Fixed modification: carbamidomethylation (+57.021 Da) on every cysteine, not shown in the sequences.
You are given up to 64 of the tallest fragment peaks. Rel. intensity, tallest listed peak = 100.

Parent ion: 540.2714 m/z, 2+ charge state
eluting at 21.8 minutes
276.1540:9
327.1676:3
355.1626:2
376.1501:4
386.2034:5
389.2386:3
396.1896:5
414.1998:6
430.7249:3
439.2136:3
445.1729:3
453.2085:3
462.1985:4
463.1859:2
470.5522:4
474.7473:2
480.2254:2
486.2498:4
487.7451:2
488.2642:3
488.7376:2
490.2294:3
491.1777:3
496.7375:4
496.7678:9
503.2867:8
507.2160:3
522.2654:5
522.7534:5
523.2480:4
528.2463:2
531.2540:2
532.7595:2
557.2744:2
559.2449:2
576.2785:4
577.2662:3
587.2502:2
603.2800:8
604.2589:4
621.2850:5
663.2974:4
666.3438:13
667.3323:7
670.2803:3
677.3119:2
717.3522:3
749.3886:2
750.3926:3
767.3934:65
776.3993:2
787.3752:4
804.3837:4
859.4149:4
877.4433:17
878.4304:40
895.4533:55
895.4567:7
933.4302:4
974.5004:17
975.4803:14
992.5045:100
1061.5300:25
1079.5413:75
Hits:
  SPQTYNIEK | 99%
Mods: none | Calculated monoisotopic mass: 1078.5295 Da | Backbone bonds with an ion: 8 of 8 | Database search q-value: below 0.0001
Fragment ions:
276.1540:9 = y2
327.1676:3 = internal PQT
355.1626:2 = ?
376.1501:4 = ?
386.2034:5 = a4
389.2386:3 = y3
396.1896:5 = b4-H2O
414.1998:6 = b4
430.7249:3 = ?
439.2136:3 = ?
445.1729:3 = ?
453.2085:3 = ?
462.1985:4 = ?
463.1859:2 = ?
470.5522:4 = ?
474.7473:2 = ?
480.2254:2 = ?
486.2498:4 = y4-NH3
487.7451:2 = y8-H2O++
488.2642:3 = ?
488.7376:2 = ?
490.2294:3 = internal PQTY
491.1777:3 = ?
496.7375:4 = ?
496.7678:9 = ?
503.2867:8 = y4
507.2160:3 = internal QTYN
522.2654:5 = ?
522.7534:5 = ?
523.2480:4 = ?
528.2463:2 = ?
531.2540:2 = ?
532.7595:2 = ?
557.2744:2 = ?
559.2449:2 = b5-H2O
576.2785:4 = ?
577.2662:3 = b5
587.2502:2 = ?
603.2800:8 = ?
604.2589:4 = ?
621.2850:5 = ?
663.2974:4 = ?
666.3438:13 = y5
667.3323:7 = ?
670.2803:3 = ?
677.3119:2 = ?
717.3522:3 = internal PQTYNI
749.3886:2 = y6-H2O
750.3926:3 = ?
767.3934:65 = y6
776.3993:2 = ?
787.3752:4 = b7-NH3
804.3837:4 = b7
859.4149:4 = ?
877.4433:17 = y7-H2O
878.4304:40 = y7-NH3
895.4533:55 = y7
895.4567:7 = ?
933.4302:4 = b8
974.5004:17 = y8-H2O
975.4803:14 = y8-NH3
992.5045:100 = y8
1061.5300:25 = ?
1079.5413:75 = parent

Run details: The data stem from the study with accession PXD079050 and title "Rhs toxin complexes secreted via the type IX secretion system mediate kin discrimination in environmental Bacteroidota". Species: Chryseobacterium nematophagum. The sample: material: culture supernatant (secreted proteins); genotype: wild type; time: overnight culture; extract: TCA precipitation. Proteolytic enzyme: trypsin. The data come from timsTOF HT.